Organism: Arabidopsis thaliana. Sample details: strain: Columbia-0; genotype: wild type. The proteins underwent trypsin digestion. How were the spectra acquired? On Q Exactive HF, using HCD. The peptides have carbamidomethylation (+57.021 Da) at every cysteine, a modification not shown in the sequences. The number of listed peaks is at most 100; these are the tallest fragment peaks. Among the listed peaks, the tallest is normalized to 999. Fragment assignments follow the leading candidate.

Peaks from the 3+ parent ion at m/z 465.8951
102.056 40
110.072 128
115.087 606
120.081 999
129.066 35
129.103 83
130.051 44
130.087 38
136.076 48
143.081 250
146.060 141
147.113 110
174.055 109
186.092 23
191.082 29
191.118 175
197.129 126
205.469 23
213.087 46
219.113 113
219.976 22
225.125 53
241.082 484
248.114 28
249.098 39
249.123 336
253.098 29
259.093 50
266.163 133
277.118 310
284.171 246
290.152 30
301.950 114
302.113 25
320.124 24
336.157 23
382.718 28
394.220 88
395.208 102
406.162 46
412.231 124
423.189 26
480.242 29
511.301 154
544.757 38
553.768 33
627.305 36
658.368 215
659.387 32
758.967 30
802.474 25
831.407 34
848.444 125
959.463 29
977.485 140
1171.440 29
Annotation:
immonium E: 102.056
immonium H: 110.072
a2: 115.087
immonium F: 120.081
y1-H2O: 129.103
y1-NH3: 130.087
b2: 143.081
y1: 147.113
int. AF-CO: 191.118
int. AF: 219.113
int. EE-H2O: 241.082
int. FE-CO: 249.123
int. EE: 259.093
y2-H2O: 266.163
int. FE: 277.118
y2: 284.171
b3: 290.152
int. EW(+3.99)-H2O: 302.113
int. EW(+3.99): 320.124
y3-H2O: 394.220
y3-NH3: 395.208
int. FEE: 406.162
y3: 412.231
y7-H2O++: 480.242
y4: 511.301
y8-H2O++: 544.757
y8++: 553.768
y9++: 627.305
y5: 658.368
y6: 848.444
y7: 977.485
Likeliest peptide: AAFEEW(+3.99)FVQHK
Chance of being right: 90%
Also possible: none
PTMs: oxidation to kynurenine on W6; Elemental formula: C66H90N16O18; Calculated monoisotopic mass: 1394.6619 Da; Error: +1.1 ppm; Explained intensity: 82%; Bonds covered: 9 of 10; Observed mass: 1394.663 Da